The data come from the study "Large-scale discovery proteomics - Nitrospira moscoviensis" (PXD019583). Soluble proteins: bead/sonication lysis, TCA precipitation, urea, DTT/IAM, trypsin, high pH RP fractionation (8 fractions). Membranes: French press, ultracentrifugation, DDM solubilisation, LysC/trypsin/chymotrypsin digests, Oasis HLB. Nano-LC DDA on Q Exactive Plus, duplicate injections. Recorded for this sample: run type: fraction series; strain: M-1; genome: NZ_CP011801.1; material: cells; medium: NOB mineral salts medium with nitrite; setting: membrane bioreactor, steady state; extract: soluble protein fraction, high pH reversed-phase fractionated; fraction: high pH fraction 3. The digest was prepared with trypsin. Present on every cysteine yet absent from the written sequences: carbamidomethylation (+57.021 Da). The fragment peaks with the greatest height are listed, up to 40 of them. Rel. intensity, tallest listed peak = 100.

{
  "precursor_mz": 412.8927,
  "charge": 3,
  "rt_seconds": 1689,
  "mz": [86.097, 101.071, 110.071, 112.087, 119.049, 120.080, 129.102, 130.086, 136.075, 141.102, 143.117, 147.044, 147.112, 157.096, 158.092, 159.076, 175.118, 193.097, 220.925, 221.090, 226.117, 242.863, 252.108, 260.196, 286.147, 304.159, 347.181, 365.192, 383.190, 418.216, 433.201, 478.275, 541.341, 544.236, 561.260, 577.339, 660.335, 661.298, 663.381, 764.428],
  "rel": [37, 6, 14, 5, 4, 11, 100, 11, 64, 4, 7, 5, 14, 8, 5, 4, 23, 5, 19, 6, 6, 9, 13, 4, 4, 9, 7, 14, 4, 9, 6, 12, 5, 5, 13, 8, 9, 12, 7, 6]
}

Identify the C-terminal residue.
R, arginine.

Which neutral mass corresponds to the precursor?
The value is 1235.656 Da, the product of (m/z − 1.00728) and 3.

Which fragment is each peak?
y1 +R	175.118
y2 +E	304.159
y3 +E	433.201
y4 +Q	561.260
y5 +V	660.335
b2 +HN	252.108
b3 +L	365.192
b4 +L	478.275
b5 +V	577.339
y1-NH3	158.092
y2-H2O	286.147
y4-NH3	544.236
b3-H2O	347.181
Imm-L/I	86.097
Imm-Q	101.071
Imm-H	110.071
Imm-R-NH3	112.087

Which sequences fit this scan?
{"HNLLVVQEER": "almost certain"}